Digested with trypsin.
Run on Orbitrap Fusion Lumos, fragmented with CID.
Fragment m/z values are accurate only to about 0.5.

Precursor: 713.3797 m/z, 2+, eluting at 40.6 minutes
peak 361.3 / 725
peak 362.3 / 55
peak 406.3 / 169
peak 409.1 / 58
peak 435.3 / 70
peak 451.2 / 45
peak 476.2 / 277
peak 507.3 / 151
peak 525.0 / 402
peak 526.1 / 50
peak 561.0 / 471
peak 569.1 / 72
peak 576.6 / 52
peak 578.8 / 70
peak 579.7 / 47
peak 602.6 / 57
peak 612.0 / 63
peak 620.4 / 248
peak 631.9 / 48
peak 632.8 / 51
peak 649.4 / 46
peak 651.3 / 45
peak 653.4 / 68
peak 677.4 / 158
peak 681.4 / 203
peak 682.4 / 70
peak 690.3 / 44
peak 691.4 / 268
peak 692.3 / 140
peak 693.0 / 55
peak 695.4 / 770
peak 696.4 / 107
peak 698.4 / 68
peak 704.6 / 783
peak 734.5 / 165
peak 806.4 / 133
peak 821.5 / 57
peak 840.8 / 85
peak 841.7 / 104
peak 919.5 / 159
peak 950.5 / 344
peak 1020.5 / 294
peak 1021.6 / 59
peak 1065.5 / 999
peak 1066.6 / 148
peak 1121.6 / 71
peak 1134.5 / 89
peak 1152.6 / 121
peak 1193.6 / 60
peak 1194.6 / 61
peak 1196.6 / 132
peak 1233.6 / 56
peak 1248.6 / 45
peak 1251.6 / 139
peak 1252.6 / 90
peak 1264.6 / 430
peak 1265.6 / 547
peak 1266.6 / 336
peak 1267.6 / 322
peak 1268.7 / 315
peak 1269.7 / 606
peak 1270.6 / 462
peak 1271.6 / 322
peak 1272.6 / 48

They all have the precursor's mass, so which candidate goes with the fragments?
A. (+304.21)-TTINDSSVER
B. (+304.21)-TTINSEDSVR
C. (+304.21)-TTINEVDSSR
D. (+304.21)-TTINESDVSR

Option B. Matched b and y ions: 9 for A, 15 for B, 9 for C and 13 for D.

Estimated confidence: 0.99
Ion assignments: 361.3 -> y3+, 362.3 -> y3+ 13C, 406.3 -> b1+, 451.2 -> y8-H2O++, 476.2 -> y4+, 507.3 -> b2+, 620.4 -> b3+, 692.3 -> y6+, 704.6 -> parent-H2O++, 734.5 -> b4+, 806.4 -> y7+, 821.5 -> b5+, 919.5 -> y8+, 950.5 -> b6+, 1020.5 -> y9+, 1021.6 -> y9+ 13C, 1065.5 -> b7+, 1066.6 -> b7+ 13C, 1134.5 -> b8-H2O+, 1152.6 -> b8+, 1233.6 -> b9-H2O+, 1251.6 -> b9+, 1252.6 -> b9+ 13C